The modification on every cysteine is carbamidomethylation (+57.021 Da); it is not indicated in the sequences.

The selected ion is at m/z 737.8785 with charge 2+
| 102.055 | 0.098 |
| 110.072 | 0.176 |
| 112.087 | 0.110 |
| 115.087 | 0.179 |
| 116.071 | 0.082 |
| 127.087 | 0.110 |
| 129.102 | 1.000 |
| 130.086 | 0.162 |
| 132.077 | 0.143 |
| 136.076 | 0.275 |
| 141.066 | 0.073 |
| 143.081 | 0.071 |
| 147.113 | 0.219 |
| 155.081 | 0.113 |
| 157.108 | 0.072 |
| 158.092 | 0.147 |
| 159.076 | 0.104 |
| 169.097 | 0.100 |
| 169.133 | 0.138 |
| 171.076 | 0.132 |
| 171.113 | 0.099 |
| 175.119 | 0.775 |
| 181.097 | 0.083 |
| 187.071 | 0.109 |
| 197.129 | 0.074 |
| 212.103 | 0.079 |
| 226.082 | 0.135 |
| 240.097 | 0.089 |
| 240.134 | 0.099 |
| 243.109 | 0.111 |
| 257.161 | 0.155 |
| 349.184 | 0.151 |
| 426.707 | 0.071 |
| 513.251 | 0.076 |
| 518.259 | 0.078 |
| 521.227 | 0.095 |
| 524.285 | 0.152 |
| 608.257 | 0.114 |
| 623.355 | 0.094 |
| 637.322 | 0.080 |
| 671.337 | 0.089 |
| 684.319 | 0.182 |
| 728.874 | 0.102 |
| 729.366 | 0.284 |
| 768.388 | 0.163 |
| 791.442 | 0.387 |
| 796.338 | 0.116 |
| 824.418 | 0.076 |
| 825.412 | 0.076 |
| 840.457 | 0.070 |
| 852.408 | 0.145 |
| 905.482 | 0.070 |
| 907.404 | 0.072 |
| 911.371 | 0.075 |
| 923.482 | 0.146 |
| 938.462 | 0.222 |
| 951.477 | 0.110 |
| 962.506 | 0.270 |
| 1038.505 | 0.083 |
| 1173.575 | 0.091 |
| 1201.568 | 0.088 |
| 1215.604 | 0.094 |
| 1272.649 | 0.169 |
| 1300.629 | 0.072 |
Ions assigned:
  112.087 imm. R-NH3
  136.076 imm. Y
  157.108 y1-H2O
  158.092 y1-NH3
  169.097 internal PA
  171.113 internal AV
  175.119 y1
  212.103 internal NP
  226.082 b2-NH3
  243.109 b2
  257.161 y2-NH3
  426.707 b8++
  513.251 b4
  518.259 internal PAVSY
  524.285 y4
  623.355 y5
  684.319 b6
  728.874 p-H2O++
  729.366 p-NH3++
  791.442 y7
  824.418 a8
  852.408 b8
  905.482 y8
  923.482 a9
  951.477 b9
  962.506 y9
  1038.505 b10
  1173.575 a11
  1201.568 b11
  1272.649 a12
  1300.629 b12
Proposed sequence: NQNRGNPAVSYVR (0.99)
Mods: none; Chemical formula: C61H99N23O20; Theoretical neutral mass: 1473.7437 Da; Protein match: IgGFc-binding protein (FCGBP, Q9Y6R7); Taxon: Homo sapiens; Neutral mass: 1473.742 Da; Order taken from the database: N1-Q2, N3-R4, P7-A8

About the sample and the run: The analysed material came from Homo sapiens. Sample conditions: material: colon mucosa biopsy; clinical group: rheumatoid arthritis, gastrointestinal healthy; method: label-free LC-MS/MS, Q Exactive Plus, positive DDA. Digestion protease: trypsin. Ion dissociation was performed by HCD.